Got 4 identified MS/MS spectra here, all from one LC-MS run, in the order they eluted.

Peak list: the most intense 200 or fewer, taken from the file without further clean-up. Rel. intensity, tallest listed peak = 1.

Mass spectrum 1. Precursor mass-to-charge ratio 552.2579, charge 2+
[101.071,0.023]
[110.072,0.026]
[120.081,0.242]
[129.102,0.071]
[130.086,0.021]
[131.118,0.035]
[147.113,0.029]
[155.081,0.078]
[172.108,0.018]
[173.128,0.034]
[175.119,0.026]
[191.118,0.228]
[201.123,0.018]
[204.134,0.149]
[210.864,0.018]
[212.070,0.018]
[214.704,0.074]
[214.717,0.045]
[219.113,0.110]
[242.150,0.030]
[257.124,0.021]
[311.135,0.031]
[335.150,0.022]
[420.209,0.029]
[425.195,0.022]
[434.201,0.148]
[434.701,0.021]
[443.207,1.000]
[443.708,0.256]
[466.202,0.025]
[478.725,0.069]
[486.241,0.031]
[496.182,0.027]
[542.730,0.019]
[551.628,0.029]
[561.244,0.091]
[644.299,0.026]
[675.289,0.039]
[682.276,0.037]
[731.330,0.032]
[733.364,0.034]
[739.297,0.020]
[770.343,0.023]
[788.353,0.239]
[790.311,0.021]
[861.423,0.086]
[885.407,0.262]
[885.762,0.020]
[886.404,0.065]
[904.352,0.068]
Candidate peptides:
- FAPGSSHSEGK [0.99]
Share of listed intensity explained: 77%
What each peak is: 147.113 (y_1+), 204.134 (y_2+), 420.209 (y_4+), 644.299 (y_6+), 731.330 (y_7+), 788.353 (y_8+), 885.407 (y_9+), 443.207 (y_9++), 478.725 (y_10++), 219.113 (b_2+), 129.102 (y_1-H2O+), 130.086 (y_1-NH3+), 770.343 (y_8-H2O+), 434.201 (y_9-H2O++), 191.118 (a_2+), 155.081 (internal-PG), 466.202 (internal-PGSSH), 110.072 (immonium H), 120.081 (immonium F), 434.701 (y_9-H2O++ M+1), 443.708 (y_9++ M+1), 886.404 (y_9+ M+1)

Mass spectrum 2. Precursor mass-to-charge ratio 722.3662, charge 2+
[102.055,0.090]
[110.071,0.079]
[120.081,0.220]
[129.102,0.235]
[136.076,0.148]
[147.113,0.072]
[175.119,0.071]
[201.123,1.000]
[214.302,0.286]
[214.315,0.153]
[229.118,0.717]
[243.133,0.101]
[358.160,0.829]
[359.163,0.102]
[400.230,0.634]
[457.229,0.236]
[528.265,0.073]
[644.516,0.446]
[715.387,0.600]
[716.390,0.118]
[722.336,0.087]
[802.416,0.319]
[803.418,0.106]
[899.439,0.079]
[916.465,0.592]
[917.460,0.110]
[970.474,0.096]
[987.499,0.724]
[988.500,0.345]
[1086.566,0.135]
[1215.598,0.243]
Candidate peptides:
- DIEVANSPAFPQR [0.99]
Share of listed intensity explained: 79%
What each peak is: 175.119 (y_1+), 400.230 (y_3+), 715.387 (y_6+), 802.416 (y_7+), 916.465 (y_8+), 987.499 (y_9+), 1086.566 (y_10+), 229.118 (b_2+), 358.160 (b_3+), 457.229 (b_4+), 528.265 (b_5+), 899.439 (y_8-NH3+), 970.474 (y_9-NH3+), 201.123 (a_2+), 243.133 (internal-IE), 102.055 (immonium E), 120.081 (immonium F), 359.163 (b_3+ M+1), 716.390 (y_6+ M+1), 803.418 (y_7+ M+1), 988.500 (y_9+ M+1)

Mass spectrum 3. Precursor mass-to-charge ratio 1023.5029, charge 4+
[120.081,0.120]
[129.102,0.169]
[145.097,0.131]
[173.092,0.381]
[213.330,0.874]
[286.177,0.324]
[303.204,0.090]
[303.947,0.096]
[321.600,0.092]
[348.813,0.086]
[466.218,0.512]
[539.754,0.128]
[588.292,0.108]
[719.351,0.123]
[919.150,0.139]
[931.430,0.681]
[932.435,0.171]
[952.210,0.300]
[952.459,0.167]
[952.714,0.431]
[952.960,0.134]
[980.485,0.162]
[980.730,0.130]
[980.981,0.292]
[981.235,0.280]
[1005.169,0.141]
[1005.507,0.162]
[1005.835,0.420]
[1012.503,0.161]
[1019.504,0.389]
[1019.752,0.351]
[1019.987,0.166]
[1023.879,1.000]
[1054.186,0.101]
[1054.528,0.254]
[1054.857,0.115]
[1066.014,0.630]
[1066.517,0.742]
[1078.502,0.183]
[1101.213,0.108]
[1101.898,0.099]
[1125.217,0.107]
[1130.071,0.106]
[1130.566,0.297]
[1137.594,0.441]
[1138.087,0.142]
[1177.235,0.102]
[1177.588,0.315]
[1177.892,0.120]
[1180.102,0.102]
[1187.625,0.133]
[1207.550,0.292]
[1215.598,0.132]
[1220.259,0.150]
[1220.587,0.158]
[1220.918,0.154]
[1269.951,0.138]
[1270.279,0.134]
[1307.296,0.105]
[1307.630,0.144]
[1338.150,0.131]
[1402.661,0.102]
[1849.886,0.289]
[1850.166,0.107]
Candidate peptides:
- TALFENDKNAAIENDSVKPTRPSSNAIEFPDANC[Carbamidomethyl]AGVK [0.90]
Share of listed intensity explained: 55%
What each peak is: 303.204 (y_3+), 719.351 (y_7+), 931.430 (y_9+), 466.218 (y_9++), 1078.502 (y_10+), 539.754 (y_10++), 1207.550 (y_11+), 1066.014 (y_20++), 1130.071 (y_21++), 1177.235 (y_33+++), 1220.259 (y_34+++), 952.210 (y_35++++), 980.485 (y_36++++), 173.092 (b_2+), 286.177 (b_3+), 588.292 (b_11++), 980.981 (b_18++), 1005.169 (b_28+++), 1054.186 (b_29+++), 129.102 (y_1-H2O+), 145.097 (a_2+), 120.081 (immonium F), 932.435 (y_9+ M+1), 952.459 (y_35++++ M+1), 952.714 (y_35++++ M+2), 952.960 (y_35++++ M+3), 980.730 (y_36++++ M+1), 1005.507 (b_28+++ M+1), 1005.835 (b_28+++ M+2), 1054.528 (b_29+++ M+1), 1054.857 (b_29+++ M+2), 1066.517 (y_20++ M+1), 1220.587 (y_34+++ M+1), 1220.918 (y_34+++ M+2)

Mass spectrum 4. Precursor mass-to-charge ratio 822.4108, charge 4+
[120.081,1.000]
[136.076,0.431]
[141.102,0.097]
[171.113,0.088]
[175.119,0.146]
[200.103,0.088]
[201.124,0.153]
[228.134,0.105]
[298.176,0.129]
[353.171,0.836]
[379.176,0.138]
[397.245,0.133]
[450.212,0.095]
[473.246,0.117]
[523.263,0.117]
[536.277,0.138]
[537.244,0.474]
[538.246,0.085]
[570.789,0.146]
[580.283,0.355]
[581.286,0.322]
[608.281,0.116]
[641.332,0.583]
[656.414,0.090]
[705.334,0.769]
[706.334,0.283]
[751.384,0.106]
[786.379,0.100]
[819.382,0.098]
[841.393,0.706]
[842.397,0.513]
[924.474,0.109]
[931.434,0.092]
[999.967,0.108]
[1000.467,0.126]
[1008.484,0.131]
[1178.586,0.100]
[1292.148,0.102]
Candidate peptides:
- TPVVTGTGPNFSLGELQGHLAYDLNPASAGM[Oxidation]R [0.90]
Share of listed intensity explained: 67%
What each peak is: 175.119 (y_1+), 379.176 (y_3+), 450.212 (y_4+), 537.244 (y_5+), 608.281 (y_6+), 705.334 (y_7+), 353.171 (y_7++), 819.382 (y_8+), 1008.484 (y_19++), 298.176 (b_3+), 397.245 (b_4+), 924.474 (b_10+), 473.246 (y_5-CH4SO+), 641.332 (y_7-CH4SO+), 999.967 (y_19-NH3++), 171.113 (a_2+), 201.124 (internal-VT), 228.134 (internal-LN), 120.081 (immonium F), 136.076 (immonium Y), 538.246 (y_5+ M+1), 706.334 (y_7+ M+1), 1000.467 (y_19-NH3++ M+1)

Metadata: Sample: Mus musculus. The study seeks RNA-binding proteins that prefer m6A-modified RNA, using a biotinylated RNA bait from a known m6A site in the Dlg4 (PSD-95) mRNA 3'-UTR. Lysates of a mouse hippocampal cell line were pulled down with m6A-RNA, unmodified A-RNA or no RNA, and the eluates were compared by proteomics. Proteolytic enzyme: trypsin. Acquisition instrument: Q Exactive HF.